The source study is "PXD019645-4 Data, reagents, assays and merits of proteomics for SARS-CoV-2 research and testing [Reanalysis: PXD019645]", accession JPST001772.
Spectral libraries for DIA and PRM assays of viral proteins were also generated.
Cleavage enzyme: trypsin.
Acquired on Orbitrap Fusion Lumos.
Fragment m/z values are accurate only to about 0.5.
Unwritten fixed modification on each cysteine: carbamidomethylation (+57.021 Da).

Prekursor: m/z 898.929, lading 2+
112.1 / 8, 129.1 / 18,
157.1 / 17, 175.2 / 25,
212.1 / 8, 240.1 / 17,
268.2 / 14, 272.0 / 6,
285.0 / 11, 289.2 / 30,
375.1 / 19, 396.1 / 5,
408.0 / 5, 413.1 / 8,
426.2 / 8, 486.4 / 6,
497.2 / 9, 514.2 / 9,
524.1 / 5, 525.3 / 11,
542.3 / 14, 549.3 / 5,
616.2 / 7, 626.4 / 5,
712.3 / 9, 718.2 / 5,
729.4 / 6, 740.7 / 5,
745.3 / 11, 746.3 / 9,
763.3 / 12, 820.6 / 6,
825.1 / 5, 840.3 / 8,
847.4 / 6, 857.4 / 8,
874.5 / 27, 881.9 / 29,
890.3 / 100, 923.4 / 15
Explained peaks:
175.2 → y_1 +R
289.2 → y_2 +N
549.3 → y_4 +ME
712.3 → y_5 +Y
923.4 → y_7 +PN
285.0 → b_2 +RQ
413.1 → b_3 +Q
542.3 → b_4 +E
746.3 → b_6 +GF
874.5 → b_7 +K
486.4 → b_8²⁺ +P
157.1 → y_1-H2O
268.2 → b_2-NH3
396.1 → b_3-NH3
525.3 → b_4-NH3
729.4 → b_6-NH3
857.4 → b_7-NH3
129.1 → a_1
514.2 → a_4
890.3 → precursor-H2O²⁺
Putative peptide: RQQEGFKPNYMENR
Confidence: 0.99
Mods: none; Chemical formula: C76H117N25O24S; Theoretical neutral mass: 1795.8424 Da; Intensity explained: 65%; Bonds covered: 10 of 13; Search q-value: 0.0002; Measured neutral mass: 1795.843 Da; Order not fixed by the main ion series: R1-Q2, G5-F6, M11-E12